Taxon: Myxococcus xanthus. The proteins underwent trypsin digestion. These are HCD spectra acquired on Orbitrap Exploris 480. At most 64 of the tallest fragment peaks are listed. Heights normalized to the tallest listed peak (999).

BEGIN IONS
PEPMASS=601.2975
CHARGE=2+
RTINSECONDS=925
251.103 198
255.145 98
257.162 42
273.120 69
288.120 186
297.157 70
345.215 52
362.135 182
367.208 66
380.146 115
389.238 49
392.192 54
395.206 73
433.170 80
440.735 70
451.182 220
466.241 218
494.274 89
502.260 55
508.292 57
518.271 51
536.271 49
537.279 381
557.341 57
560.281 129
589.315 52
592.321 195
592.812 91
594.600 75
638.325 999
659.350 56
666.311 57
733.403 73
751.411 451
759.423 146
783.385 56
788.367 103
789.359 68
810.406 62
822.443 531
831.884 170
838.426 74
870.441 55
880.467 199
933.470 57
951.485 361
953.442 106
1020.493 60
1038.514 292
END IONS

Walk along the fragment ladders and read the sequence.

Given a precursor m/z of 601.2975 and a charge of 2+, the neutral mass equals 1200.580 Da.

Start at 19.018 (water plus a proton) and follow the y series from the C-terminus:
y(n) 395.206: +376.188 = unidentified residues
y(n) 466.241: +71.035 = A
y(n) 537.279: +71.038 = A
y(n) 638.325: +101.046 = T
y(n) 751.411: +113.086 = L/I
y(n) 822.443: +71.032 = A
y(n) 951.485: +129.042 = E
y(n) 1038.514: +87.029 = S
The gap from the last y ion to the whole peptide (MH+) is 163.07, which corresponds to Y

The b series is read from the N-terminus and starts from a proton (1.007):
b2 251.103: +250.096 = possibly S + Y
b3 380.146: +129.043 = E
b4 451.182: +71.036 = A

So far the sequence reads YSEALTAA<gap 376.188>, with masses in place of the unread parts. Leu and Ile weigh the same, so both are written L.

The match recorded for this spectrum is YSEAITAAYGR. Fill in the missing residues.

376.188 = YGR (calculated 376.186)
The whole peptide comes to 1200.578 Da, against 1200.580 measured.

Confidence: 0.99
Peak annotations: 251.10: b2; 288.12: int(SEA); 362.14: b3-H2O; 367.21: y7-H2O^2+; 380.15: b3; 395.21: y3; 433.17: b4-H2O; 451.18: b4; 466.24: y4; 537.28: y5; 638.33: y6; 733.40: y7-H2O; 751.41: y7; 822.44: y8; 933.47: y9-H2O; 951.49: y9; 1020.49: y10-H2O; 1038.51: y10